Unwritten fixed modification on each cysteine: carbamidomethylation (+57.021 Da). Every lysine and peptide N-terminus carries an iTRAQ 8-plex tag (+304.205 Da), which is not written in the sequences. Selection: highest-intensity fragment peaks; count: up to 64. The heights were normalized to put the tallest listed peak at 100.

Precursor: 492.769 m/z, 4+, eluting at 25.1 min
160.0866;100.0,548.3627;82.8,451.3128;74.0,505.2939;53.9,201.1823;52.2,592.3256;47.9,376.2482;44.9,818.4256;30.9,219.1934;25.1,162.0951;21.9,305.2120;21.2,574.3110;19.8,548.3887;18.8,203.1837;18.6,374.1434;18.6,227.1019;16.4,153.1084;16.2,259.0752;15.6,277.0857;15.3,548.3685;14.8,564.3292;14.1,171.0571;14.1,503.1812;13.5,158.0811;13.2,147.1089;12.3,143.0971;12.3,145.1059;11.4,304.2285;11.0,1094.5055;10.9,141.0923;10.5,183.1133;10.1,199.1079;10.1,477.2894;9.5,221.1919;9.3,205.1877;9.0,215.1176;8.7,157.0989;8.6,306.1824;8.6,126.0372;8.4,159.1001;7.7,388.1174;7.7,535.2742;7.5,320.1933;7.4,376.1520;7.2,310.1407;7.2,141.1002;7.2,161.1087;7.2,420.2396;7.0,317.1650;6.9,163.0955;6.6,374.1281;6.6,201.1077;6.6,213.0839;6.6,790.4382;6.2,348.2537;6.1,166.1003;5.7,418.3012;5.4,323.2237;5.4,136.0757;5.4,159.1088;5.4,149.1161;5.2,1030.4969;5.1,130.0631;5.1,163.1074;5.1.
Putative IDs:
  AESPEM[+15.9949]EVNLPK	confident
Mods: oxidation on M6
Intensity explained: 35%
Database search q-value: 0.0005
Protein: AHNAK nucleoprotein (Ahnak, E9Q616)
Protein positions: 891-902
Taxon: Mus musculus
Measured neutral mass: 1967.047 Da
Stretches of unproven order: P4-E5, M6-E7, V8-L10
Annotation:
451.3128 y1
548.3685 y2
376.2482 b1
505.2939 b2
592.3256 b3
818.4256 b5
1094.5055 b7
574.3110 b3-H2O
1030.4969 b7-CH4SO
348.2537 a1
477.2894 a2
564.3292 a3
376.1520 M[+15.9949]EV internal
503.1812 PEM[+15.9949]E internal
305.2120 whole tag

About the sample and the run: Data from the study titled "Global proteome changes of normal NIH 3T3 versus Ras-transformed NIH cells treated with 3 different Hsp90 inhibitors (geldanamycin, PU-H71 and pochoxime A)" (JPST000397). The sample derives from Mus musculus. Conditions of this sample: material: cultured fibroblast cells; time: 24 h treatment; medium: DMEM with 10% fetal bovine serum; mixed in run: normal NIH-3T3 and Ras-transformed NIH-3T3 cells treated with vehicle (DMSO), geldanamycin, PU-H71 or pochoxime A. Digest: trypsin. Run on TripleTOF 5600.